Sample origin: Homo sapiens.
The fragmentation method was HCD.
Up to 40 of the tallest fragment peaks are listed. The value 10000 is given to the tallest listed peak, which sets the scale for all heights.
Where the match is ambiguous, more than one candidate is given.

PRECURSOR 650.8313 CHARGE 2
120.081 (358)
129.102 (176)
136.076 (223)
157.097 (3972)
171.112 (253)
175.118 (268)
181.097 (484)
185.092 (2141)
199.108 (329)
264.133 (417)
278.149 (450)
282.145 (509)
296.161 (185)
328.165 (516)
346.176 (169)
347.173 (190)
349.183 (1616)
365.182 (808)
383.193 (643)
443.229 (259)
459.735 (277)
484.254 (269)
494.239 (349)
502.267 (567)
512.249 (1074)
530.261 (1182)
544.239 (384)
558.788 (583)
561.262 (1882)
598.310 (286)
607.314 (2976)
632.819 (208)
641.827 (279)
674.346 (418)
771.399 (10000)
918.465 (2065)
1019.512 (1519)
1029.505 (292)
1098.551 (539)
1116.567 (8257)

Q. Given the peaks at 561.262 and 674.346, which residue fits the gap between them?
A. Delta = 113.084; match: leucine or isoleucine (L/I) (residue mass 113.084).

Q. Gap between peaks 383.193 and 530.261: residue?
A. It works out to 147.068, which fits phenylalanine (F) (residue mass 147.068).

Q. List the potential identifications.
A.
* SPPTFPIPDSSR, probability 0.99

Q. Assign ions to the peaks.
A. 120.081 is F immonium | 157.097 is a2 | 171.112 is internal-PT-CO | 175.118 is y1 | 181.097 is internal-PT-H2O | 185.092 is b2 | 199.108 is internal-PT | 264.133 is b3-H2O | 278.149 is internal-PPT-H2O | 282.145 is b3 | 296.161 is internal-PPT | 328.165 is internal-PTF-H2O | 346.176 is internal-PTF | 349.183 is y3 | 365.182 is b4-H2O | 383.193 is b4 | 443.229 is internal-PPTF | 459.735 is y8++ | 502.267 is a5 | 512.249 is b5-H2O | 530.261 is b5 | 544.239 is y5-NH3 | 558.788 is y10++ | 561.262 is y5 | 598.310 is y11-H2O++ | 607.314 is y11++ | 641.827 is prec-H2O++ | 674.346 is y6 | 771.399 is y7 | 918.465 is y8 | 1019.512 is y9 | 1098.551 is y10-H2O | 1116.567 is y10

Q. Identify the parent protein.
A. Zinc finger protein 704 (ZNF704, Q6ZNC4), residues 264 to 275.

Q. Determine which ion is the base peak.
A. m/z 771.399: y7, the last 7 residues (PIPDSSR), charge 1+.

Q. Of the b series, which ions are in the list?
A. b2, b3, b4 and b5.